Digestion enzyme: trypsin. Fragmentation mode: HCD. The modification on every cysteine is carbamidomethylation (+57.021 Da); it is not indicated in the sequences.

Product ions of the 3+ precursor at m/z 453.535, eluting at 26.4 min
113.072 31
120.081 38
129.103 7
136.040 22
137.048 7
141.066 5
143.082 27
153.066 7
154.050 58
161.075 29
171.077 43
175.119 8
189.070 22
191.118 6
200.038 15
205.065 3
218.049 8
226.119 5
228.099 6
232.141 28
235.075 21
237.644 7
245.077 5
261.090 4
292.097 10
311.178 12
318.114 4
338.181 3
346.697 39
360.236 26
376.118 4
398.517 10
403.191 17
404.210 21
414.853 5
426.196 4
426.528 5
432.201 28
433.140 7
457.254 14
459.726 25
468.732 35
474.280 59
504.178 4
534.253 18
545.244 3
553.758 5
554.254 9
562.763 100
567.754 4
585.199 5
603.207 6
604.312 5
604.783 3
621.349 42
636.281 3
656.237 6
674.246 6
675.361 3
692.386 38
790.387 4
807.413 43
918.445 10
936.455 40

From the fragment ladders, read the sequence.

The precursor ion (m/z 453.535, charge 3+) has a neutral mass of 1357.583 Da.

y ions: C-terminus first, starting mass water plus a proton (19.018):
y1 175.119: +156.101 = R
y2 232.141: +57.022 = G
y3 360.236: +128.095 = K
y4 474.280: +114.044 = N
y5 621.349: +147.069 = F
y6 692.386: +71.037 = A
y7 807.413: +115.027 = D
y8 936.455: +129.042 = E
From the last y ion to the whole peptide (MH+): 422.14 = an unassigned stretch

b series, read from the N-terminus, beginning at a proton (1.007):
b2 235.075: +234.068 = tentatively M(+15.99) + S, order unknown
b3 292.097: +57.022 = G

The complement of y 936.455 lies 131.05 from b 292.097: M

Reading, N- to C-terminus: [234.068]GMEDAFNKGR (unresolved stretches are given as masses).

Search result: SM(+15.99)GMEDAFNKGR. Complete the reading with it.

- SM(+15.99): calculated 234.067, observed 234.068
Peptide mass: 1357.575 Da (calculated).

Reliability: confident, 99%
What each peak is: {"y10++": 562.76, "y4": 474.28, "y7": 807.41, "b2-CH4SO": 171.08, "y5": 621.35, "y8": 936.46, "y6++": 346.70, "y6": 692.39, "imm F": 120.08, "y8++": 468.73, "GM-CO internal": 161.08, "y2": 232.14, "prec-CH4SO+++": 432.20, "y3": 360.24, "y8-H2O++": 459.73, "GM internal": 189.07, "b2": 235.08, "y7++": 404.21, "y9++": 534.25, "y4-NH3": 457.25, "y5++": 311.18, "b3": 292.10, "y8-H2O": 918.45, "y10-NH3++": 554.25, "y1": 175.12, "y4++": 237.64, "GMED internal": 433.14, "b6-CH4SO": 603.21, "b3-CH4SO": 228.10, "b7-CH4SO": 674.25, "ED internal": 245.08, "y10-H2O++": 553.76, "MED internal": 376.12, "y7-NH3": 790.39, "ME internal": 261.09, "GME internal": 318.11, "y11++": 636.28, "y6-NH3++": 338.18, "y6-NH3": 675.36, "M(+15.99)G internal": 205.07}